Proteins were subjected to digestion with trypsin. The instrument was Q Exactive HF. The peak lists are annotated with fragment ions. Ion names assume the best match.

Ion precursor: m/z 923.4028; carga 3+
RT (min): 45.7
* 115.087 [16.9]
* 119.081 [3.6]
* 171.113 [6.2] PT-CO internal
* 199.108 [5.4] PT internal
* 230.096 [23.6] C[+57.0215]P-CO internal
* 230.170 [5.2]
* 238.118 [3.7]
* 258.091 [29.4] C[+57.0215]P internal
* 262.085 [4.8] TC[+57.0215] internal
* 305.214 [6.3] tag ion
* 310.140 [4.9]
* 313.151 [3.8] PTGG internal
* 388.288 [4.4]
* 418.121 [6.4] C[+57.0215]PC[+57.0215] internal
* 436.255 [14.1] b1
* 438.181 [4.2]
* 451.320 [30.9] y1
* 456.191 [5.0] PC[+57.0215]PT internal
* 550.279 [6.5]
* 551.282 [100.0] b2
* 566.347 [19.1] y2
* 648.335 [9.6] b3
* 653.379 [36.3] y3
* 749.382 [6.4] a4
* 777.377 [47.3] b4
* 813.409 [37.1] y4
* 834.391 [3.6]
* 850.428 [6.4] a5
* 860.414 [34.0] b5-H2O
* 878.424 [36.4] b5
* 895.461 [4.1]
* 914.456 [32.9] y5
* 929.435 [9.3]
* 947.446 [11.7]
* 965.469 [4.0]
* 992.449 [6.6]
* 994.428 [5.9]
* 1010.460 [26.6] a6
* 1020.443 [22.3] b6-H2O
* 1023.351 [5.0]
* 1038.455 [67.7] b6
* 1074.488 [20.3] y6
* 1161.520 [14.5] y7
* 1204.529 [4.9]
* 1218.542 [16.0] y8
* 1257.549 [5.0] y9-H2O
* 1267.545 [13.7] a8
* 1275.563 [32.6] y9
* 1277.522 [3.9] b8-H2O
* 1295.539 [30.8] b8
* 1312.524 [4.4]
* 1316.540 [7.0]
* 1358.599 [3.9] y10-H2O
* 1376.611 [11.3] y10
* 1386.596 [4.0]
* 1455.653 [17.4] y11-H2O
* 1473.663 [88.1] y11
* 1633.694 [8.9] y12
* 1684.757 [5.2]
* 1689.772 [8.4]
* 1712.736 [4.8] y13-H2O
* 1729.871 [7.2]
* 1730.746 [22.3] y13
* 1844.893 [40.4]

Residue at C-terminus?
The residue is lysine (K).

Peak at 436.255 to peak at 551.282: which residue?
The gap amounts to 115.027; the matching residue is aspartate (D) at residue mass 115.027.

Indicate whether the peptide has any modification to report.
Yes, namely a TMTpro tag on the N-terminus, carbamidomethylation on C6, carbamidomethylation on C8, carbamidomethylation on C14, carbamidomethylation on C16 and a TMTpro tag on K19.

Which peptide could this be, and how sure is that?
1) [+304.2071]-MDPETC[+57.0215]PC[+57.0215]PTGGSC[+57.0215]TC[+57.0215]SDK[+304.2071] [firm, 99%]

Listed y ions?
y1, y2, y3, y4, y5, y6, y7, y8, y9, y10, y11, y12 and y13.